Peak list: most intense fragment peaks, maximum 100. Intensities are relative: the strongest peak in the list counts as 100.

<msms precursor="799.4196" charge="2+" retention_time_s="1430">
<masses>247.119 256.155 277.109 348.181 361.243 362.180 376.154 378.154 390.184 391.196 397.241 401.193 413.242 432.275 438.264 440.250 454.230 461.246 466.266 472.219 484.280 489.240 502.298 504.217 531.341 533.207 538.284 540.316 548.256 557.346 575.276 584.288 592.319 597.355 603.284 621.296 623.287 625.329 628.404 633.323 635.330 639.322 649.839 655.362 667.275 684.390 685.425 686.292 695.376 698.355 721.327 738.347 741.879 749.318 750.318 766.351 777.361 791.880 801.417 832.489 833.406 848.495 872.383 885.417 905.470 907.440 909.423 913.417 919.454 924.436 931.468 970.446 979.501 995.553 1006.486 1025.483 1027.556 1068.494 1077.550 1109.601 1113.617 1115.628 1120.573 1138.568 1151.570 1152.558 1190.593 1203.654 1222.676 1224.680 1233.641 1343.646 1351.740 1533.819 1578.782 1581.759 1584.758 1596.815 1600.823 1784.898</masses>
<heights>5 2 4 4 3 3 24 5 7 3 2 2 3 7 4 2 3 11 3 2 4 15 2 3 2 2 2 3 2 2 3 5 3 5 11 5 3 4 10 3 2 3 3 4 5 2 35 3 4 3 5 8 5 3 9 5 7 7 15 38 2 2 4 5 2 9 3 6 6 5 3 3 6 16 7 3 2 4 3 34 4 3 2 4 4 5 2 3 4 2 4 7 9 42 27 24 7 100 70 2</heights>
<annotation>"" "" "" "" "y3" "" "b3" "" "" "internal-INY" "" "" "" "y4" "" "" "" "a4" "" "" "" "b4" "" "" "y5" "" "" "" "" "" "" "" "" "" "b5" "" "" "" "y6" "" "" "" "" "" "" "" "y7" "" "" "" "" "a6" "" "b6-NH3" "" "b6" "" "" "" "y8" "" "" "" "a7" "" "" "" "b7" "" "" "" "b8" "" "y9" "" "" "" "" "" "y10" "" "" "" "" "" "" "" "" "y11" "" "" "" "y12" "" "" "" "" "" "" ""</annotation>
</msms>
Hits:
1. VM[Oxidation]EINYFGPVALTK [99%]
Modified residues: oxidation on M2
Matched intensity: 31%
Backbone bonds with an ion: 10 of 13
Species: Mus musculus
Order not shown by the fragments: V1-M2, L12-K14

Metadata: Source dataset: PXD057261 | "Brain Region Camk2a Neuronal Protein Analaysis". The biological source of the sample is Mus musculus. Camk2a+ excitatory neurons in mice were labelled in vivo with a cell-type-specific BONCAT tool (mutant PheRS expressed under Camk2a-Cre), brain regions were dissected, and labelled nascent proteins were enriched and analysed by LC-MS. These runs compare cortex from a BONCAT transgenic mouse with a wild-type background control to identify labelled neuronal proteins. Sample conditions: extract: BONCAT-labelled protein enrichment (DBCO beads). The peptides come from proteins digested with trypsin. The instrument was timsTOF Pro.